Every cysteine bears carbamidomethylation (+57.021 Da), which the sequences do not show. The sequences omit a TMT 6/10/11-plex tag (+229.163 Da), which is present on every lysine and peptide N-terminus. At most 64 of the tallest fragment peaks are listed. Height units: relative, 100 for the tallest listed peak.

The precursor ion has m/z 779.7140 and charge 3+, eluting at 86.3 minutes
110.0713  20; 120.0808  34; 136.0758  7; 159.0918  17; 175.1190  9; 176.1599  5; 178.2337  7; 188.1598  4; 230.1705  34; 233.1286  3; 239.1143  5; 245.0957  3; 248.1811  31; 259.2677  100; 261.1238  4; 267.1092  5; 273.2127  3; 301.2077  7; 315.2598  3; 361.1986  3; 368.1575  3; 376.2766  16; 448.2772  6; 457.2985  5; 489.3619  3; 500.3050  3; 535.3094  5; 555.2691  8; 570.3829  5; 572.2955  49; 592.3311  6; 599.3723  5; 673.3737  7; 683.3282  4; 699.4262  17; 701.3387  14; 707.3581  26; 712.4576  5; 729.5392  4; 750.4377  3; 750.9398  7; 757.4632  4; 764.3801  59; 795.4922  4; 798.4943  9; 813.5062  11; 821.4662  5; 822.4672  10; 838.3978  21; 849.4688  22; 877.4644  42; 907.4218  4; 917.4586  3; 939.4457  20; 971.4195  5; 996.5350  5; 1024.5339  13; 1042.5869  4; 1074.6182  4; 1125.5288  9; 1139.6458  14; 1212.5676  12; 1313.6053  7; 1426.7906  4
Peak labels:
- 175.1190: y1 +R
- 361.1986: y2 +W
- 572.2955: y4 +PN
- 701.3387: y5 +E
- 838.3978: y6 +H
- 939.4457: y7 +T
- 1125.5288: y8 +W
- 1212.5676: y9 +S
- 1313.6053: y10 +T
- 301.2077: b1 +A
- 448.2772: b2 +F
- 535.3094: b3 +S
- 592.3311: b4 +G
- 707.3581: b5 +D
- 764.3801: b6 +G
- 877.4644: b7 +L
- 1024.5339: b8 +F
- 555.2691: y4-NH3
- 683.3282: y5-H2O
- 273.2127: a1
- 849.4688: a7
- 996.5350: a8
- 239.1143: internal-TH
- 267.1092: internal-HE
- 368.1575: internal-THE
- 110.0713: imm. H
- 120.0808: imm. F
- 159.0918: imm. W
- 230.1705: tag ion
Ranked matches:
- AFSGDGLFTSWTHEPNWR [99%]
Modifications: only the fixed ones
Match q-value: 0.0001
Protein match: Bifunctional cytochrome P450/NADPH--P450 reductase 1 (cypD, O08394)
Protein positions: 82-99
Measured neutral mass: 2336.120 Da
Likely co-fragmented peptide: NLIEVPM(+15.99)VGTTIPHEIIGR, charge 3, m/z 778.77; its peaks: b2 457.2985, b3 570.3829, b4 699.4262, b5 798.4943, y7 821.4662, b7 1042.5869

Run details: Species: Bacillus subtilis PY79. Proteins were proteolysed with trypsin. Instrument = Orbitrap Fusion.